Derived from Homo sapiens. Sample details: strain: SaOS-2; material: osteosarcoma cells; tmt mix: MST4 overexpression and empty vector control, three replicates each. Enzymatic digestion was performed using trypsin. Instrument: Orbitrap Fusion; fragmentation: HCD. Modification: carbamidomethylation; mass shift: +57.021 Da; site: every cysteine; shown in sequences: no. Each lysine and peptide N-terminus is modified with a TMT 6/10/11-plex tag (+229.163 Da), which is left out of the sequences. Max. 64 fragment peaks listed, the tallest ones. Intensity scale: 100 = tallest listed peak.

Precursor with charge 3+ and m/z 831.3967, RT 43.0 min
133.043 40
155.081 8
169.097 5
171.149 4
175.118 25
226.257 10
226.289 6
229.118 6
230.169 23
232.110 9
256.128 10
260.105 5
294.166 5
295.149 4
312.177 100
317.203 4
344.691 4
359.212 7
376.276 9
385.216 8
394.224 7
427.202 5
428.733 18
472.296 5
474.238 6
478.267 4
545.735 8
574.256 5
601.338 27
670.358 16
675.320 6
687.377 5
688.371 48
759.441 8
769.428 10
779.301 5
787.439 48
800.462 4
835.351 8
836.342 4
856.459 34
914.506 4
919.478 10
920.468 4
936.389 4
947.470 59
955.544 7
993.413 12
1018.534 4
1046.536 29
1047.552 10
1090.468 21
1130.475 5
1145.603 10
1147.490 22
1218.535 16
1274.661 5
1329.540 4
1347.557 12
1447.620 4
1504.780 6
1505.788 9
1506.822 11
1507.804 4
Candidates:
1. ELESVCVVEAGPGTCTFDHR	high, 99%
Monoisotopic mass: 2491.1674 Da
Precursor mass error: +0.3 ppm
Bonds covered: 18 of 19
Protein match: 2',5'-phosphodiesterase 12 (PDE12, Q6L8Q7)
Identified fragments: 312.18 (y2+); 947.47 (b6+); 787.44 (b5+); 688.37 (b4+); 133.04 (immonium C(cam)); 1046.54 (b7+); 601.34 (b3+); 175.12 (y1+); 230.17 (whole tag); 1147.49 (y10+); 1090.47 (y9+); 1218.54 (y11+); 670.36 (b4-H2O+); 993.41 (y8+); 1347.56 (y12+); 769.43 (b5-H2O+); 256.13 (int PGT); 919.48 (a6+); 1145.60 (b8+); 232.11 (int VC-CO); 759.44 (a5+); 835.35 (y6+); 545.74 (y9++); 155.08 (int GP); 359.21 (b1+); 675.32 (y5+); 229.12 (int VE); 427.20 (y3+); 1274.66 (b9+); 260.11 (int VC); 294.17 (y2-H2O+); 574.26 (y10++); 472.30 (b2+); 1130.48 (y10-NH3+); 936.39 (y7+); 1018.53 (a7+); 295.15 (y2-NH3+)